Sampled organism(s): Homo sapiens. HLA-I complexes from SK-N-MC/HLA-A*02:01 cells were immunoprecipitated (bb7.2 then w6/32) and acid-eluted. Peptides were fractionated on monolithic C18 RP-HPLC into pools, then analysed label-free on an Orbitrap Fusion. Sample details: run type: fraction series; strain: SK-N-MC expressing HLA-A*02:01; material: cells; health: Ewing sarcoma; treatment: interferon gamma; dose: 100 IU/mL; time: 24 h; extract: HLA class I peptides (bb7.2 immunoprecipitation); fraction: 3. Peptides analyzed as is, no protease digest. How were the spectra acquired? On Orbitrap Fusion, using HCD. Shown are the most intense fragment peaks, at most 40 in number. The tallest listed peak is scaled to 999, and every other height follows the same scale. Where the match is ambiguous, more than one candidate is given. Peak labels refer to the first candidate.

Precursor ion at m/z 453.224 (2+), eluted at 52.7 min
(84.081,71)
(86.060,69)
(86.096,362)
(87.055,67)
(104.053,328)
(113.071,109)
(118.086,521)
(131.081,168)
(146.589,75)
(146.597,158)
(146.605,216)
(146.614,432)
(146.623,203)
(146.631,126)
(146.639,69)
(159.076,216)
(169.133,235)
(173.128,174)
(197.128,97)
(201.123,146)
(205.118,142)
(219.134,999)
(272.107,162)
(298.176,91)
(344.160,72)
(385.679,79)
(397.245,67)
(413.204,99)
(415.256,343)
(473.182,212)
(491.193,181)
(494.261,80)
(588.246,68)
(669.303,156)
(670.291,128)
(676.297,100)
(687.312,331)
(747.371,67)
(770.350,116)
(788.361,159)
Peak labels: 118.086: y1, 219.134: y2, 415.256: y4, 747.371: y7, 159.076: b2, 491.193: b5, 588.246: b6, 687.312: b7, 788.361: b8, 201.123: y2-18, 397.245: y4-18, 272.107: b3-18, 473.182: b5-18, 669.303: b7-18, 670.291: b7-17, 770.350: b8-18, 131.081: a2, 169.133: internal PV-28, 197.128: internal PV, 298.176: internal PVT, 87.055: imm(N), 104.053: imm(M)
Possible identities:
* GTMSNPVTV - 99%
Formula: C37H64N10O14S | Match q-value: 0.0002 | Protein: Vascular endothelial zinc finger 1 (VEZF1, Q14119) | Precursor neutral mass: 904.433 Da | Order not fixed by the main ion series: G1-T2, M3-N5